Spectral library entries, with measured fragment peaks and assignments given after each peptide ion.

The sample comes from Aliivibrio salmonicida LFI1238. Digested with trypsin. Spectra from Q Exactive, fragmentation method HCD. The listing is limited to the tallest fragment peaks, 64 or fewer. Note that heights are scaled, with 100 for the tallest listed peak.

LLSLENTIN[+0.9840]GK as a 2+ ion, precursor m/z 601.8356
84.045, 6% = imm E-H2O
84.081, 8% = imm K-NH3
86.097, 100% = imm L/I
87.056, 2% = imm N
88.040, 1%
101.071, 3%
102.055, 5% = imm E
104.053, 2%
110.072, 6%
120.081, 9%
127.087, 2%
129.102, 15% = y1-H2O
130.086, 3% = y1-NH3
136.076, 5%
143.118, 4%
147.113, 5% = y1
155.118, 1%
157.133, 2%
171.113, 4%
171.149, 2%
173.128, 10% = LS-CO internal
175.090, 1%
175.119, 3%
183.113, 2% = LS-H2O internal
183.149, 6%
185.128, 1%
185.165, 2%
186.124, 2% = y2-H2O
197.128, 1% = TI-H2O internal
199.180, 41% = a2
200.139, 1%
201.087, 1%
201.123, 6% = LS internal
203.085, 1%
204.134, 7% = y2
211.144, 2%
215.139, 2% = TI internal
216.098, 2% = NT internal
227.175, 14% = b2
229.118, 1% = IN[+0.9840] internal
242.113, 2%
243.134, 2% = LE internal
244.092, 2% = EN internal
262.139, 1%
296.196, 4% = b3-H2O
314.207, 3% = b3
319.161, 7% = y3
327.129, 2%
329.146, 1%
330.166, 2% = SLE internal
432.245, 3% = y4
457.253, 2%
527.246, 1%
533.291, 2% = y5
545.257, 1%
631.285, 5%
647.334, 4% = y6
703.360, 3%
758.366, 1% = y7-H2O
776.377, 4% = y7
778.321, 4%
889.463, 2% = y8
913.498, 2%
976.494, 8% = y9
Confidence: high